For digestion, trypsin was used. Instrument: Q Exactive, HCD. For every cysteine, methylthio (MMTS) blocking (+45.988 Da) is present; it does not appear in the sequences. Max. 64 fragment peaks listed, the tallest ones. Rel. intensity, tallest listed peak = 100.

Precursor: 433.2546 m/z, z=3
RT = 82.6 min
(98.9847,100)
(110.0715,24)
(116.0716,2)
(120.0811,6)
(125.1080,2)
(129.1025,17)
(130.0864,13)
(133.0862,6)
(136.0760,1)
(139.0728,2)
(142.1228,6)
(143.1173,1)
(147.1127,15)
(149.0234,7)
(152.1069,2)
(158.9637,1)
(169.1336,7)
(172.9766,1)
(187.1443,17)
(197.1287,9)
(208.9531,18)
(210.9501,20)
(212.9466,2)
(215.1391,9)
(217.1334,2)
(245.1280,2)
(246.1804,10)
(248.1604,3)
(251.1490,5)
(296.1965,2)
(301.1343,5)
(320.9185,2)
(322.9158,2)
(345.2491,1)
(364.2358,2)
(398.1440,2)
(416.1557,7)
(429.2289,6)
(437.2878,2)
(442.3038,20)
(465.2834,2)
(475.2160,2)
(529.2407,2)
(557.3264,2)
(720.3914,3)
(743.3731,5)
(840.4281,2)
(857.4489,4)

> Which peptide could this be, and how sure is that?
LTLLHYDPVVK
Estimated confidence: 0.99

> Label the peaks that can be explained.
110.0715 imm H; 442.3038 y4; 129.1025 y1-H2O; 187.1443 a2; 147.1127 y1; 130.0864 y1-NH3; 246.1804 y2; 215.1391 b2; 197.1287 b2-H2O; 416.1557 internal HYD; 429.2289 y7^2; 857.4489 y7; 720.3914 y6; 465.2834 internal TLLH; 529.2407 internal LHYD; 296.1965 internal PVV; 840.4281 y7-NH3; 475.2160 internal YDPV; 557.3264 y5; 364.2358 internal LLH; 136.0760 imm Y; 345.2491 y3

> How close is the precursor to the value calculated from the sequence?
The error is -1.7 ppm, given a calculated m/z of 433.2553.

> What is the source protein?
Large ribosomal subunit protein bL33m (MRPL33, O75394), residues 41 to 51.

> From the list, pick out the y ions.
y1, y2, y3, y4, y5, y6 and y7.

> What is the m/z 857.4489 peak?
m/z 857.4489 is due to y7, that is, the last 7 residues (HYDPVVK), charge 1+.